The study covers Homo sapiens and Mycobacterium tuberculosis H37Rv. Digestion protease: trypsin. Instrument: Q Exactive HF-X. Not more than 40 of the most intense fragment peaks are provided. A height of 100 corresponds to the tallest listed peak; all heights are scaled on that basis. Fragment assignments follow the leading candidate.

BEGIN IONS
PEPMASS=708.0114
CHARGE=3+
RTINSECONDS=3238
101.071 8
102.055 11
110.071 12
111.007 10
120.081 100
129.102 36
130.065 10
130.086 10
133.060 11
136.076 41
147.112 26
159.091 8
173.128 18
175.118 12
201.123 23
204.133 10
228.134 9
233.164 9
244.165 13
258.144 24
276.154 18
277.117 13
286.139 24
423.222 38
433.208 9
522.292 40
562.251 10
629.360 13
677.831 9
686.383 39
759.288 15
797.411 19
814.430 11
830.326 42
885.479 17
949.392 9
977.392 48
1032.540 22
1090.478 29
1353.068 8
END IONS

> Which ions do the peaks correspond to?
y1 +K	147.11
y2 +G	204.13
y7	629.36
y8 +G	686.38
y9 +Q	814.43
y10 +A	885.48
y11 +F	1032.54
b7	759.29
b8 +A	830.33
b9 +F	977.39
b10 +L	1090.48
y1-H2O	129.10
y1-NH3	130.09
y6-NH3 2+	258.14
a9	949.39
internal-GGL	228.13
imm. Q	101.07
imm. F	120.08

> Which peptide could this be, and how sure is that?
RDDAADDAFLFAQGPTGGLGK (firm, 98%)

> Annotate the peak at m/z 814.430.
That's y9 at m/z 814.430, in other words the last 9 residues (QGPTGGLGK), charge 1+.

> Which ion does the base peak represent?
The m/z 120.081 peak is imm. F, meaning the immonium ion of phenylalanine.

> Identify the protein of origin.
Probable acyl-CoA dehydrogenase FadE4 (fadE4, P96414, Mycobacterium tuberculosis), residues 404 to 424.

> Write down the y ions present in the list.
y1, y2, y7, y8, y9, y10 and y11.